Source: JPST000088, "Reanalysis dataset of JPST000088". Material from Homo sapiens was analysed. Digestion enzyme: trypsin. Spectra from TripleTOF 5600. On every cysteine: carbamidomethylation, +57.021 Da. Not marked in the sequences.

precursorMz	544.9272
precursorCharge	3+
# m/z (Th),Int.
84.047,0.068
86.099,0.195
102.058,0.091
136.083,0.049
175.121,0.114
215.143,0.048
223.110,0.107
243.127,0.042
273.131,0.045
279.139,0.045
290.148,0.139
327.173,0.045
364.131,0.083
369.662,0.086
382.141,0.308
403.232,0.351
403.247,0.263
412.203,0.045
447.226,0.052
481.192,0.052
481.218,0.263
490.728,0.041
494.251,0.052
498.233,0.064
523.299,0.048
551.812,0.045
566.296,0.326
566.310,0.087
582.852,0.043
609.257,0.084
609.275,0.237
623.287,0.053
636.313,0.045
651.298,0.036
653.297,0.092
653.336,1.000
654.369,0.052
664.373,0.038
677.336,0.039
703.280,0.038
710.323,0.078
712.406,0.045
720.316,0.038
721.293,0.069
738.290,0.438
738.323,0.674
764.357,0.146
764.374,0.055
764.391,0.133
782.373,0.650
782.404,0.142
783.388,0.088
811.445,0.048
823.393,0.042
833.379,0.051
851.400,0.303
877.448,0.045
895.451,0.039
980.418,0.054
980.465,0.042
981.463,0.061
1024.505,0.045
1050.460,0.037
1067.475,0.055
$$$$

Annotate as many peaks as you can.
- immonium L/I, 86.10
- y1, 175.12
- y2, 290.15
- y5 2+, 327.17
- b3-H2O, 364.13
- b6 2+, 369.66
- b3, 382.14
- y3, 403.23
- b4, 481.22
- b8 2+, 490.73
- y4, 566.30
- b5, 609.26
- y5-NH3, 636.31
- y5, 653.34
- b6-H2O, 720.32
- b6-NH3, 721.29
- b6, 738.32
- y6-H2O, 764.36
- y6, 782.37
- b7-H2O, 833.38
- b7, 851.40
- y7-H2O, 877.45
- y7, 895.45
- b8, 980.42
- y8, 1024.51
- b9-NH3, 1050.46
- b9, 1067.48

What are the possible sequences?
DEHVQELESYIDR 99%

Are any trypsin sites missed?
The peptide contains none.